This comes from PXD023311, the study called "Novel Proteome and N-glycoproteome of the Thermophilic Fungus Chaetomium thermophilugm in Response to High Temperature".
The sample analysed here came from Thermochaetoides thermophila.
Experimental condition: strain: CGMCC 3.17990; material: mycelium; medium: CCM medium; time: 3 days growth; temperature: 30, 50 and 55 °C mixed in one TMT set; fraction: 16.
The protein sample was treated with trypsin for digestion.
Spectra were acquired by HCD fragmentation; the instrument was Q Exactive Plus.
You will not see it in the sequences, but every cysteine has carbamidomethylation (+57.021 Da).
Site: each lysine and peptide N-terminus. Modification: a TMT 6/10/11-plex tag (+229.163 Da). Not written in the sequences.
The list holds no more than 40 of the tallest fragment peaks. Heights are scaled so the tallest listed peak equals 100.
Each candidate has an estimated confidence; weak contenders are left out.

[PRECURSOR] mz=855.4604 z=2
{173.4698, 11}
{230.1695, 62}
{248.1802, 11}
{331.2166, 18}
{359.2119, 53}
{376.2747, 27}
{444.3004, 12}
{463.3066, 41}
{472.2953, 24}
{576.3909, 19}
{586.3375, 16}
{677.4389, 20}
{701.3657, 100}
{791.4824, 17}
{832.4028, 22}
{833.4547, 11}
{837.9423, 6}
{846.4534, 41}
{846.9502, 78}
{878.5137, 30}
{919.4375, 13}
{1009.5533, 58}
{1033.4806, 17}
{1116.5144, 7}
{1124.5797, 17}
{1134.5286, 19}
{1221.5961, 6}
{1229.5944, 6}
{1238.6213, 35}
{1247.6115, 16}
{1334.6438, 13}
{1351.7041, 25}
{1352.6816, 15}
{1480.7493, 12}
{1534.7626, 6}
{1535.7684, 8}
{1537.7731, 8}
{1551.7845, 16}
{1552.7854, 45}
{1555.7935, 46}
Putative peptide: EINDMSNTLSK
Confidence in the match: secure
Monoisotopic mass: 1708.9071 Da
Measured neutral mass: 1708.906 Da
Order not shown by the fragments: none
Peak annotations: {"701.37": "b4", "846.95": "precursor-NH3++", "230.17": "tag ion", "1009.55": "y7", "359.21": "b1", "846.45": "precursor-H2O++", "463.31": "y2", "1238.62": "y9", "878.51": "y6", "376.27": "y1", "1351.70": "y10", "472.30": "b2", "832.40": "b5", "677.44": "y4", "576.39": "y3", "1134.53": "b8", "331.22": "a1", "1124.58": "y8", "1033.48": "b7", "791.48": "y5", "1247.61": "b9", "586.34": "b3", "919.44": "b6", "1334.64": "b10", "444.30": "a2", "1116.51": "b8-H2O", "1229.59": "b9-H2O", "1221.60": "y9-NH3"}